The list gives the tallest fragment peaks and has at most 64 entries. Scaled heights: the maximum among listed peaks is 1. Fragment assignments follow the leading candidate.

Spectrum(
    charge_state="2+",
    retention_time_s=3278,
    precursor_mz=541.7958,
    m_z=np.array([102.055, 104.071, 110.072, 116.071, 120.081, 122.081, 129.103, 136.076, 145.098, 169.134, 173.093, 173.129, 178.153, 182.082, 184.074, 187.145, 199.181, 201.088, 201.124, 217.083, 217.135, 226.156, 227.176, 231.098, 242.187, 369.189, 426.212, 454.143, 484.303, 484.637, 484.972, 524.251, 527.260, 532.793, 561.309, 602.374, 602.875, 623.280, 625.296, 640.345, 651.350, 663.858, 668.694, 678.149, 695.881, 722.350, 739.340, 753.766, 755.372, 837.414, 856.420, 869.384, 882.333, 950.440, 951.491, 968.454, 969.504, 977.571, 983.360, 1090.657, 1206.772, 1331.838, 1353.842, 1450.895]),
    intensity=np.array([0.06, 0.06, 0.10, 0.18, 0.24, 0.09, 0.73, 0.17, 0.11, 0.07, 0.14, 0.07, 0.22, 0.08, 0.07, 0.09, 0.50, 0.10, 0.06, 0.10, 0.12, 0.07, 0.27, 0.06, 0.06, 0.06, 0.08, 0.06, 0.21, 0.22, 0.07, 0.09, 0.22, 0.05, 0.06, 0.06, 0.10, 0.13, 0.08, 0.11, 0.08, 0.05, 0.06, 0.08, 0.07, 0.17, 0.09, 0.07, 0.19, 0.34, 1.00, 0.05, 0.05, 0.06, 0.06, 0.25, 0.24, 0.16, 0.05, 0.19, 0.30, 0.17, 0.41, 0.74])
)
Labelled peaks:
369.19,y3
426.21,y4
527.26,y5
640.35,y6
755.37,y7
856.42,y8
969.50,y9
227.18,b2
951.49,y9-H2O
199.18,a2
532.79,parent-H2O++
110.07,immonium H
Suggested sequence: ILTDITGHNV
Posterior probability: 0.99
PTMs: none
Chemical formula: C47H79N13O16
Calculated monoisotopic mass: 1081.5768 Da
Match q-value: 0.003
Protein's organism: Homo sapiens
Order not fixed by the main ion series: H8-V10

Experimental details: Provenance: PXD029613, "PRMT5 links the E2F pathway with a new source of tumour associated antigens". Species: Homo sapiens. Conditions of this sample: strain: HCT116; material: colon cancer cells. The peptides were not produced by a protease digestion step. Acquired on Orbitrap Fusion Lumos.